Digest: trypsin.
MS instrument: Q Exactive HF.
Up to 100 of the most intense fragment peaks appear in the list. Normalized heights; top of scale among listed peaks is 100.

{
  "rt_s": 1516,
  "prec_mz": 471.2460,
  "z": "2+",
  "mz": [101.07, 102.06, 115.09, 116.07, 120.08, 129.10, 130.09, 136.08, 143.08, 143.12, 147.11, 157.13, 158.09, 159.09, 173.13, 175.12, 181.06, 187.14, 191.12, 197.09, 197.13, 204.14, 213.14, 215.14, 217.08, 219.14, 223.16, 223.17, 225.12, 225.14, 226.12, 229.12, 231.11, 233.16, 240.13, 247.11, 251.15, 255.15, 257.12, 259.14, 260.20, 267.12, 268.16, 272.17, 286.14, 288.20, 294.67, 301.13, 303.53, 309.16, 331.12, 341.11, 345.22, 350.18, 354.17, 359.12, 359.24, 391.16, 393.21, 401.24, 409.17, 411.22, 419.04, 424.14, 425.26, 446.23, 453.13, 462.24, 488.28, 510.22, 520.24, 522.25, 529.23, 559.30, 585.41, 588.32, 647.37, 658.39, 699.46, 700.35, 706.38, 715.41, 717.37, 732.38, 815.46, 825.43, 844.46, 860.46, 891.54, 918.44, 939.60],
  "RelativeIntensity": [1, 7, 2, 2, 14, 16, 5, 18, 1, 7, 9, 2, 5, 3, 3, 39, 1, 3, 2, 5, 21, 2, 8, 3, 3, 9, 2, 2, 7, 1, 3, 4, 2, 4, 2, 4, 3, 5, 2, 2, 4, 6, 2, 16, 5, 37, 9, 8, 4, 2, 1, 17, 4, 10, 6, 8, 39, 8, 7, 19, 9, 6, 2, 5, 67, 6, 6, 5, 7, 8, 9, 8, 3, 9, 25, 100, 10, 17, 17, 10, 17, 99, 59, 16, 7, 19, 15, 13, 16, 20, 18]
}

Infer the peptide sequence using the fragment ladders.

With a charge of 2+, the precursor at m/z 471.2460 amounts to 940.477 Da as a neutral molecule.

Here is the y series, read from the C-terminus and starting from water plus a proton (19.018):
y1 175.12: +156.10 = R
y2 288.20: +113.08 = L/I
y3 425.26: +137.06 = H
y4 588.32: +163.06 = Y
y5 717.37: +129.05 = E
Last y -> MH+ (whole peptide): 224.11 = an unread stretch

Beginning at a proton (1.007), read the b ions from the N-terminus:
b? 225.12: +224.11 = an unread stretch
b? 354.17: +129.05 = E

That gives <224.11>EYHLR; these steps do not settle the rest. Mass does not tell L from I, so L stands for either.

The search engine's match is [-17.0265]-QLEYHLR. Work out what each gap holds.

224.11 = [-17.0265]-QL (calculated 224.116)
The peptide's calculated mass is 940.477 Da.

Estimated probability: 0.98
Labelled peaks: 175.12: y(1) | 288.20: y(2) | 425.26: y(3) | 588.32: y(4) | 294.67: y(4)^2+ | 717.37: y(5) | 225.12: b(2) | 354.17: b(3) | 158.09: y(1)-NH3 | 700.35: y(5)-NH3 | 350.18: y(5)-H2O^2+ | 197.13: a(2) | 462.24: parent-H2O^2+ | 101.07: immonium Q | 102.06: immonium E | 136.08: immonium Y